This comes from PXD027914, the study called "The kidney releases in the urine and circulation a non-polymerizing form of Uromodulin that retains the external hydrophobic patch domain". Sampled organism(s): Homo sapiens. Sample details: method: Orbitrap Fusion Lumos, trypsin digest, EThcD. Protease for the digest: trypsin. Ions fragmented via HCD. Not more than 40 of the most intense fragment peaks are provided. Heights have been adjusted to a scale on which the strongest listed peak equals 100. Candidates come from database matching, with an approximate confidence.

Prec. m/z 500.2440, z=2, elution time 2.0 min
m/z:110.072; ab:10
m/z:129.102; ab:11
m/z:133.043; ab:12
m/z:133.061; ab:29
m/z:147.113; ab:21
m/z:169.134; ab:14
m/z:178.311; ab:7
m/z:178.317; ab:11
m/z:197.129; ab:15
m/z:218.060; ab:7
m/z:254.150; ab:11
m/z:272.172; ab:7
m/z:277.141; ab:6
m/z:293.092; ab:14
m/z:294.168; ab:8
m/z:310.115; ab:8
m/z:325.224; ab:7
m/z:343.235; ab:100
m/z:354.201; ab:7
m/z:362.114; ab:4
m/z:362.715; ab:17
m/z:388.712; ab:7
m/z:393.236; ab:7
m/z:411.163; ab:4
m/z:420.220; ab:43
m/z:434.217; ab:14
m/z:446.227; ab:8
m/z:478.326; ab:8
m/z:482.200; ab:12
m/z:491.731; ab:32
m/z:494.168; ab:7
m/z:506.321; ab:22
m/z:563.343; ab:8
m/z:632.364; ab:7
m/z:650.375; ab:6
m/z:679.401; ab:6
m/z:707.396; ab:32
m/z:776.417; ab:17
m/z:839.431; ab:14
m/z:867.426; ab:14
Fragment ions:
ion	m/z
y1	133.06
y2	293.09
y5	494.17
b2	294.17
b3	393.24
b4	506.32
b5	563.34
b6	650.38
b7	707.40
b7^2+	354.20
b8	867.43
b8^2+	434.22
b2-NH3	277.14
b6-H2O	632.36
a4	478.33
a7	679.40
a8	839.43
precursor-NH3^2+	491.73
int GSGC[+57.0215]	362.11
immonium H	110.07
immonium C(cam)	133.04
Shortlist:
- HRVIGSGC[+57.0215]N (99%)
Elemental formula: C39H66N16O13S
Monoisotopic mass: 998.4716 Da
Bond coverage: 7 of 8
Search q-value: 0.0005
Taxon: Homo sapiens
Measured neutral mass: 998.473 Da
Cleavage: one end was not made by the enzyme
Order not fixed by the main ion series: H1-R2